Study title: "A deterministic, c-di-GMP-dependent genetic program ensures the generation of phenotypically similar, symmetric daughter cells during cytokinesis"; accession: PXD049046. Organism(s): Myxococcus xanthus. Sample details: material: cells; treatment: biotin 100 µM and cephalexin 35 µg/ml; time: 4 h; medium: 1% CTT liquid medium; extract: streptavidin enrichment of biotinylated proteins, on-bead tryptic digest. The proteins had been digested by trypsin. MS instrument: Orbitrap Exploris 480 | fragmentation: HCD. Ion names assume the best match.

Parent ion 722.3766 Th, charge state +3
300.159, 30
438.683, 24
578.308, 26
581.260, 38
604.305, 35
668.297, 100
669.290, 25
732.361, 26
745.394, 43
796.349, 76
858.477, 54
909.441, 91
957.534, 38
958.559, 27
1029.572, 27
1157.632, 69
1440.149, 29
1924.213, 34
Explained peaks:
y5 581.260
y6 668.297
y7 796.349
y8 909.441
b7 745.394
b8 858.477
b9 957.534
b11 1157.632
y7-CH4SO 732.361
int(VAE) 300.159
Interpretation: LFGANELIVAEVLQSAESM[+15.9949]K [90%]
Monoisotopic mass: 2164.1086 Da
Precursor error: -0.3 ppm
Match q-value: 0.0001